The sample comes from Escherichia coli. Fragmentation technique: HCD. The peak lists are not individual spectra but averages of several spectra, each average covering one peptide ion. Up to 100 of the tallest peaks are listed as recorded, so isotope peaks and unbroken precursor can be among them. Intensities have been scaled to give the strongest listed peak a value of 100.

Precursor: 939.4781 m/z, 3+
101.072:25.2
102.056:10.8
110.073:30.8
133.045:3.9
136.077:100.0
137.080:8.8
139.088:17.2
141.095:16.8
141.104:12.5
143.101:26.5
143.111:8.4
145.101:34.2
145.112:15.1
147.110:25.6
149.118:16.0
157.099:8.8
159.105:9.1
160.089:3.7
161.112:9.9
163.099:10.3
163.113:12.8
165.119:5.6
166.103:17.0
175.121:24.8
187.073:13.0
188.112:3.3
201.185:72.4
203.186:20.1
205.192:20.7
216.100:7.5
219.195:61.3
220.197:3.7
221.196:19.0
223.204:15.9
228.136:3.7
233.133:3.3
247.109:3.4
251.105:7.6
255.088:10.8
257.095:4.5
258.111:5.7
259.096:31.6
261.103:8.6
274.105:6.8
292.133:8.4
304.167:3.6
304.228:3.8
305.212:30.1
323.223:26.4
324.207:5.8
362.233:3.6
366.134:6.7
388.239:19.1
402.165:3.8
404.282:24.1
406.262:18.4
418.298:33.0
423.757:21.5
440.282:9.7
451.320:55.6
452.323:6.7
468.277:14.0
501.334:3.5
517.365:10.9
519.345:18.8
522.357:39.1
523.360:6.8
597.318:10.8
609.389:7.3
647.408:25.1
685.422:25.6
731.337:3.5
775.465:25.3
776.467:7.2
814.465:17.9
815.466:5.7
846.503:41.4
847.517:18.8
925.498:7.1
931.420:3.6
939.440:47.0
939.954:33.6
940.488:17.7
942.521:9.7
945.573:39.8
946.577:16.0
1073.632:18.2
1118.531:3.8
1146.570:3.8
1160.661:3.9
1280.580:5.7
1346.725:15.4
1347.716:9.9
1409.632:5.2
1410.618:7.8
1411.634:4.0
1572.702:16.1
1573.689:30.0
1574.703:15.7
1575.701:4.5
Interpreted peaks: 136.077 immonium Y, 451.320 y1, 846.503 b5, 945.573 b6, 522.357 y2, 305.212 intact tag, 685.422 y3, 775.465 b4, 101.072 immonium Q, 647.408 b3, 847.517 b5 iso1, 519.345 b2, 406.262 b1, 1073.632 b7, 814.465 y4, 946.577 b6 iso1, 1346.725 b10, 102.056 immonium E, 1347.716 b10 iso1, 942.521 y5, 137.080 immonium Y iso1, 776.467 b4 iso1, 925.498 y5-NH3, 523.360 y2 iso1, 274.105 internal-SGE, 452.323 y1 iso1, 366.134 internal-YSD, 815.466 y4 iso1, 1160.661 b8, 402.165 internal-QSGE, 501.334 b2-H2O
Proposed peptide: [iTRAQ8plex]-TLQQAVQSGEYSDYQEYAK[iTRAQ8plex]
Probability: 0.99
Modifications: an iTRAQ 8-plex tag on the N-terminus and an iTRAQ 8-plex tag on K19; Matched intensity: 38%; Backbone bonds with an ion: 14 of 18; Order not fixed by the main ion series: G9-E10, Y11-Y14